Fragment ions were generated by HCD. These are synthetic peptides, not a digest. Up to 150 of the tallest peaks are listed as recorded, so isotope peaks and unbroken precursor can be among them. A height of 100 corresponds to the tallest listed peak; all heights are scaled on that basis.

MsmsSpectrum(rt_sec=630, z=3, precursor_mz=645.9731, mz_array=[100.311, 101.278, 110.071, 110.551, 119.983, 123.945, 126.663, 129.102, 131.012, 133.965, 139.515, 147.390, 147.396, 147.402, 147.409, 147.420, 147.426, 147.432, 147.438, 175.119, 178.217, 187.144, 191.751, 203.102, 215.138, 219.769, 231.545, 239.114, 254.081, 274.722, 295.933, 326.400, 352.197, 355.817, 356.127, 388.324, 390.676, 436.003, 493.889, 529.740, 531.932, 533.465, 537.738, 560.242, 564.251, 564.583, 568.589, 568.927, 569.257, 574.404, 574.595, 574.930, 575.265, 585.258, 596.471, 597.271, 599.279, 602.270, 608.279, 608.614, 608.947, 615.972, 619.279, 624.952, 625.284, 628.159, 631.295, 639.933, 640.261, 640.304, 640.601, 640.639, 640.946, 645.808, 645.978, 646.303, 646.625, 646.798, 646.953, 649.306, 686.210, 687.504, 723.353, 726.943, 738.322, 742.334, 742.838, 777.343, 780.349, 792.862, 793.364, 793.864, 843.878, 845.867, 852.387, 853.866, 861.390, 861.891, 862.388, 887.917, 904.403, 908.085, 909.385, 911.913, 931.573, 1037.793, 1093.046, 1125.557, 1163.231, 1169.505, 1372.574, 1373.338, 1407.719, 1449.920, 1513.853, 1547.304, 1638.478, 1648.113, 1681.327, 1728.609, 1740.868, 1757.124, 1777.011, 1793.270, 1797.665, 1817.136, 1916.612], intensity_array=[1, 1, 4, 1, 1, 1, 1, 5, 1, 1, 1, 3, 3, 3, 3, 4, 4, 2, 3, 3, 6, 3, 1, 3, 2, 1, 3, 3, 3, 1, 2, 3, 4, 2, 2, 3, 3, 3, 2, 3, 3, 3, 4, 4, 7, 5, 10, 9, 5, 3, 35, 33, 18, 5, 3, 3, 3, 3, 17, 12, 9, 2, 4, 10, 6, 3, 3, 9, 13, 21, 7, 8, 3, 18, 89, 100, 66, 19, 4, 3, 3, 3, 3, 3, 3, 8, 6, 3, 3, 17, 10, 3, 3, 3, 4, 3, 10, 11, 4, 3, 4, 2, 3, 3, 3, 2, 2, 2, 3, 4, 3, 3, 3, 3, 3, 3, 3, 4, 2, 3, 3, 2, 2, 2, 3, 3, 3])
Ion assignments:
y6 780.35
y6 2+ 390.68
y7 909.39
y9 1169.51
y9 2+ 585.26
y10 2+ 649.31
y12 2+ 742.33
y13 2+ 792.86
y14 2+ 861.39
y14 3+ 574.60
y15 2+ 911.91
y15 3+ 608.28
b2 215.14
b3 352.20
y1-H2O 129.10
y14-H2O 2+ 852.39
a2 187.14
prec-NH3 3+ 640.30
imm(H) 110.07
y14 3+ iso1 574.93
y14 3+ iso2 575.27
y15 3+ iso1 608.61
y15 3+ iso2 608.95
prec-NH3 3+ iso1 640.64
y12 2+ iso1 742.84
y13 2+ iso1 793.36
y13 2+ iso2 793.86
y14 2+ iso1 861.89
y14 2+ iso2 862.39
Call: ITHTGEKPYEC[Carbamidomethyl]KQC[Carbamidomethyl]GK, 99%
Intensity explained: 31%